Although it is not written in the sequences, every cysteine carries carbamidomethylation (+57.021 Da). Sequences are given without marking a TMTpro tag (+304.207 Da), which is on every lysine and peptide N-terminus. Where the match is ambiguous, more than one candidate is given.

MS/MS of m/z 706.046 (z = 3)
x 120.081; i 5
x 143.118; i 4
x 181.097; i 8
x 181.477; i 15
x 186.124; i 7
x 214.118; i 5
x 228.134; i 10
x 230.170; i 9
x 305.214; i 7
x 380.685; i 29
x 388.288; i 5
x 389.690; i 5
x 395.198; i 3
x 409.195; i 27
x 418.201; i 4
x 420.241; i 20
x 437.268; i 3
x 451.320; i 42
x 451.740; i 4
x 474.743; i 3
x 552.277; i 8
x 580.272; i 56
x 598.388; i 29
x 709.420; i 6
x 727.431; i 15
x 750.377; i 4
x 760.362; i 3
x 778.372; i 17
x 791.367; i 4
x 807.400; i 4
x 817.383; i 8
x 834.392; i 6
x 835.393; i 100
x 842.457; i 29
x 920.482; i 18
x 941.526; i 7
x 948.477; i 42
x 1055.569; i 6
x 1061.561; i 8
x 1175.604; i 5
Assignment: DCPTGILNVDEFK, 0.99
Mods: only the fixed ones | Elemental formula: C81[13C]14H152N18[15N]4O29S | Matched intensity: 78% | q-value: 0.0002 | Protein's organism: Homo sapiens | Neutral mass: 2115.116 Da
Fragment ions: 451.320 (y1 +K), 598.388 (y2 +F), 727.431 (y3 +E), 842.457 (y4 +D), 941.526 (y5 +V), 1055.569 (y6 +N), 420.241 (b1 +D), 580.272 (b2 +C), 778.372 (b4 +PT), 835.393 (b5 +G), 948.477 (b6 +I), 1061.561 (b7 +L), 1175.604 (b8 +N), 709.420 (y3-H2O), 760.362 (b4-H2O), 817.383 (b5-H2O), 552.277 (a2), 750.377 (a4), 807.400 (a5), 920.482 (a6), 186.124 (NV-CO internal), 214.118 (NV internal), 228.134 (LN internal), 120.081 (Imm-F), 305.214 (whole tag)

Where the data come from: Species in the dataset: Homo sapiens and Mus musculus. Proteins were cut into peptides with trypsin. Tandem mass spectra were obtained on Orbitrap Eclipse by means of HCD fragmentation.